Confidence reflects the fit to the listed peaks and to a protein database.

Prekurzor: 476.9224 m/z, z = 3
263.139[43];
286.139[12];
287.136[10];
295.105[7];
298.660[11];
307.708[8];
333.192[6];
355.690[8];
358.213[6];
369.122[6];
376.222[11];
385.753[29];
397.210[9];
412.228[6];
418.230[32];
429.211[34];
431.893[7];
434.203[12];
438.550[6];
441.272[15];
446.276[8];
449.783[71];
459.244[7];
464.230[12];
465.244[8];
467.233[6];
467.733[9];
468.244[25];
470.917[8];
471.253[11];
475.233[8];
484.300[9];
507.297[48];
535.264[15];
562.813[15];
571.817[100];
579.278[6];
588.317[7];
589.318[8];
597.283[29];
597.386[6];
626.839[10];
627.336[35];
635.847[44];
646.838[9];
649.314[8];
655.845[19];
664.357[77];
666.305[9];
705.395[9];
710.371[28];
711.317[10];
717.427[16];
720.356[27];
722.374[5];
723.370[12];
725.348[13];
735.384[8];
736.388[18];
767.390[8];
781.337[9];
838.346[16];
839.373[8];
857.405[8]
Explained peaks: {"307.708": "y5 2+", "385.753": "y7 2+ +GV", "449.783": "y8 2+ +Q", "507.297": "y9 2+ +D", "571.817": "y10 2+ +E", "635.847": "y11 2+ +Q", "664.357": "y12 2+ +G", "287.136": "b3 +TGQ", "484.300": "y4-NH3", "597.386": "y5-NH3", "441.272": "y8-NH3 2+", "562.813": "y10-H2O 2+", "626.839": "y11-H2O 2+", "627.336": "y11-NH3 2+", "655.845": "y12-NH3 2+", "470.917": "precursor-H2O 3+", "471.253": "precursor-NH3 3+"}
Best candidate: TGQEDQGVIGLRR, high, 99%
Modifications: none; Formula: C58H101N21O21; Monoisotopic mass: 1427.7481 Da; Error: -1.9 ppm; Share of listed intensity explained: 47%; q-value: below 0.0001; Precursor neutral mass: 1427.745 Da; Residues the ladder does not order: G7-V8, I9-R13

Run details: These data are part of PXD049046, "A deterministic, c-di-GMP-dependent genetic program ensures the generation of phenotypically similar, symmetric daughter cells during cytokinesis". Sample species: Myxococcus xanthus. Recorded for this sample: material: cells; treatment: biotin 100 µM and cephalexin 35 µg/ml; time: 4 h; medium: 1% CTT liquid medium; extract: streptavidin enrichment of biotinylated proteins, on-bead tryptic digest. Cleavage enzyme: trypsin. Acquisition details: instrument Orbitrap Exploris 480, fragmentation HCD.